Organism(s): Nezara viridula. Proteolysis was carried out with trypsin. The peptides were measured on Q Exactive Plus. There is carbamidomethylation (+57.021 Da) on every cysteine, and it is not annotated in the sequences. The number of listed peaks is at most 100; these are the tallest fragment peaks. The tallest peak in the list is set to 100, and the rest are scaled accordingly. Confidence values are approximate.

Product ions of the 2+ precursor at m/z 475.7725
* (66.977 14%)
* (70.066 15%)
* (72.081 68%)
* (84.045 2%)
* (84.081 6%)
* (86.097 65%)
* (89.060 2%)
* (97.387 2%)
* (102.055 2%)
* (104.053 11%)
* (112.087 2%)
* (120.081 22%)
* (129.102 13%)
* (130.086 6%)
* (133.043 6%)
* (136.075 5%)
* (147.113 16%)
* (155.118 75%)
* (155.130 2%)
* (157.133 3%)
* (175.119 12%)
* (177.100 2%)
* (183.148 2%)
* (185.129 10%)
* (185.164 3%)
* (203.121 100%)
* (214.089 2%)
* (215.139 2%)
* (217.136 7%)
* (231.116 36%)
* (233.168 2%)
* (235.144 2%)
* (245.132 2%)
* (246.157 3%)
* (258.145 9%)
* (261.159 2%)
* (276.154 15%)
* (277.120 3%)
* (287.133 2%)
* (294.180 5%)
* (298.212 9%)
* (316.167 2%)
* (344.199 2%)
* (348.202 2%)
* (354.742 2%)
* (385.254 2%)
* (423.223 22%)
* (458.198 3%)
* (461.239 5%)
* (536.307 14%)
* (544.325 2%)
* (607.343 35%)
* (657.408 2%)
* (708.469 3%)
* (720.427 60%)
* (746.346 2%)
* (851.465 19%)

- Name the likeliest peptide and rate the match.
  VMIALFEK (confidence 0.99)

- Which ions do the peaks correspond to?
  {"imm V": 72.081, "imm E-H2O": 84.045, "imm K-NH3": 84.081, "imm L/I": 86.097, "imm E": 102.055, "imm M": 104.053, "imm F": 120.081, "y_1-H2O": 129.102, "y_1-NH3": 130.086, "y_1": 147.113, "IA-CO internal": 157.133, "IA internal": 185.129, "a_2": 203.121, "MI-CO internal": 217.136, "b_2": 231.116, "MI internal": 245.132, "y_2-H2O": 258.145, "LF internal": 261.159, "y_2": 276.154, "FE internal": 277.120, "IAL internal": 298.212, "MIA internal": 316.167, "b_3": 344.199, "y_3": 423.223, "ALFE internal": 461.239, "y_4": 536.307, "y_5": 607.343, "y_6": 720.427, "y_7": 851.465}